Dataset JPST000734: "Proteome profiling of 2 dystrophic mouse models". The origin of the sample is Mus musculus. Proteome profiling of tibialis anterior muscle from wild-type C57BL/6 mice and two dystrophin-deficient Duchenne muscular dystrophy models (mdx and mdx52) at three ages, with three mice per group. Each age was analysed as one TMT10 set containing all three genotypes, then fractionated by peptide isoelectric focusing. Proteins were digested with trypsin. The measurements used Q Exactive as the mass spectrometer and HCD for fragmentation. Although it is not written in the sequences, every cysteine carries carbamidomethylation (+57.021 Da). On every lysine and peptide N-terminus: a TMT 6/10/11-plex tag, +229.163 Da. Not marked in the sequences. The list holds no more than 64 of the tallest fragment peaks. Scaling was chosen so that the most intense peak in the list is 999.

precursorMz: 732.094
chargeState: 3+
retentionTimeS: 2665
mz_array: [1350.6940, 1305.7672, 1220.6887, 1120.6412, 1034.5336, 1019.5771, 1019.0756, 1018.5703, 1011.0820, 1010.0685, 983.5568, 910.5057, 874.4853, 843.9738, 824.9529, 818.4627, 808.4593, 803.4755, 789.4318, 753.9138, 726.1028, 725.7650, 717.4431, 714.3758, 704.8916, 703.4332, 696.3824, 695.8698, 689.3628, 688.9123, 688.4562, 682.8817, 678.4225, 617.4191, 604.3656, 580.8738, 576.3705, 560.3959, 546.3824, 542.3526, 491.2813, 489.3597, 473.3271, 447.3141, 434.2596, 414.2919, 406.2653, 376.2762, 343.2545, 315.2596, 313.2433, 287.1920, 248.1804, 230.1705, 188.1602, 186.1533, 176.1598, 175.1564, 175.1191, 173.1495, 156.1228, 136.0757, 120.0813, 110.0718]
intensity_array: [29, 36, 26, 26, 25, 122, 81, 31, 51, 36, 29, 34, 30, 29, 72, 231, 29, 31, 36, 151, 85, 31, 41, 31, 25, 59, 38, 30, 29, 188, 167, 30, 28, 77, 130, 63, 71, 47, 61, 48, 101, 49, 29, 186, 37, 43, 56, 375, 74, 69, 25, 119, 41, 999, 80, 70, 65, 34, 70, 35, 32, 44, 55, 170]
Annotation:
y1+	376.28
y2+	447.31
y3+	546.38
y4+	617.42
y5+	688.46
y6+	803.48
y7++	580.87
y9++	688.91
b1+	287.19
b2+	434.26
b3+	491.28
b4+	604.37
b5+	703.43
b6+	818.46
b8+	1034.53
b10++	753.91
b11++	789.43
b12++	824.95
b13++	874.49
a2+	406.27
a4+	576.37
int(DSEK)	689.36
imm. F	120.08
tag ion	230.17
Shortlist:
  GFGLVDSEKDAAVAK - near certain, 99%
Elemental formula: C90[13C]12H167N20[15N]3O29 | Monoisotopic mass: 2193.2614 Da | Share of listed intensity explained: 64% | Bonds covered: 13 of 14 | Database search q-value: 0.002 | Measured neutral mass: 2193.260 Da | Cleavage: one end was not made by the enzyme | Order not shown by the fragments: S7-E8